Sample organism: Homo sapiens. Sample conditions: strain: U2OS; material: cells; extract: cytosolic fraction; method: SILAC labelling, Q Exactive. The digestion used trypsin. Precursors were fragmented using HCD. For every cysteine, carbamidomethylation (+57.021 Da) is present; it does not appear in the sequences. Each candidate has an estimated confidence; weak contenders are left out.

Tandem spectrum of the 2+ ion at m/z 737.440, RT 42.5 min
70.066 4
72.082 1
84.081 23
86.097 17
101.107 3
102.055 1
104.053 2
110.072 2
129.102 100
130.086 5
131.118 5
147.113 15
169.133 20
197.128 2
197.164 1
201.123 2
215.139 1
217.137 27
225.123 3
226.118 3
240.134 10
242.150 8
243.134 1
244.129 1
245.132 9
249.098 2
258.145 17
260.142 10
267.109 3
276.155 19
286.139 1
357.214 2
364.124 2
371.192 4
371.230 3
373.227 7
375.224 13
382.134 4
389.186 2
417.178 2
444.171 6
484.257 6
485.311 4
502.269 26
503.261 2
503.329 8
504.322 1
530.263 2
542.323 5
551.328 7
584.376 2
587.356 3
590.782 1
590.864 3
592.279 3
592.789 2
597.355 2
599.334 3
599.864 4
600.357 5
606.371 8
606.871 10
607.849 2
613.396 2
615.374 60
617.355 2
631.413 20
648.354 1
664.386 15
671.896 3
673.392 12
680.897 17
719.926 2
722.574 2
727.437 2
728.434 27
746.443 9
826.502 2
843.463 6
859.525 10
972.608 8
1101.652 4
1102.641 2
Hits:
- LMKEILDKKVEK, probability 0.99
Theoretical neutral mass: 1472.8636 Da
Intensity explained: 79%
Measured neutral mass: 1472.865 Da
Order not shown by the fragments: none
Matched peaks:
147.11	y1
276.16	y2
375.22	y3
631.41	y5
746.44	y6
859.53	y7
972.61	y8
1101.65	y9
551.33	y9++
615.37	y10++
680.90	y11++
245.13	b2
373.23	b3
502.27	b4
728.43	b6
843.46	b7
599.86	b10++
664.39	b11++
129.10	y1-H2O
130.09	y1-NH3
258.15	y2-H2O
357.21	y3-H2O
485.31	y4-H2O
542.32	y9-H2O++
606.37	y10-H2O++
671.90	y11-H2O++
484.26	b4-H2O
590.86	b10-H2O++
217.14	a2
215.14	int. EI-CO
225.12	int. EI-H2O
243.13	int. EI
244.13	int. DK
260.14	int. MK
371.23	int. KEI
389.19	int. MKE
72.08	imm V
84.08	imm K-NH3
86.10	imm L/I
101.11	imm K
102.06	imm E
104.05	imm M
606.87	y10-H2O++ M+1